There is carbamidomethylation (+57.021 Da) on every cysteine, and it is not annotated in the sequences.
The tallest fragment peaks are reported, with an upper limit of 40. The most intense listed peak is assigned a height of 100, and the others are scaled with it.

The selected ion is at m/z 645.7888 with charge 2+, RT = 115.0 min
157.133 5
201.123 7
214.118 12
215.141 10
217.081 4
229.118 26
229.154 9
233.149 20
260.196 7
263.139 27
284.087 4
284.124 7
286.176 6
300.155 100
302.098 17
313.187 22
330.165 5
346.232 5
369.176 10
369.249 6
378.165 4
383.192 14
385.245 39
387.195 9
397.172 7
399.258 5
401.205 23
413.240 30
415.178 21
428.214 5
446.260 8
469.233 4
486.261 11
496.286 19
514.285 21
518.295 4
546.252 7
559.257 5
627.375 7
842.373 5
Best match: DAPTTQMPADPF (likely)
What each peak is:
y(2)	263.139
b(3)	284.124
y(3)	378.165
y(5)	546.252
b(8)	842.373

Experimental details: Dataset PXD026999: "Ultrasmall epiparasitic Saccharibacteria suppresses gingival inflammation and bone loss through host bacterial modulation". The sample was obtained from Schaalia odontolytica. Recorded for this sample: material: cell wall; medium: brain heart infusion (BHI) broth; time: 24 h growth; extract: mutanolysin-released cell wall proteins. Digestion enzyme: trypsin. Instrument used: Orbitrap Fusion.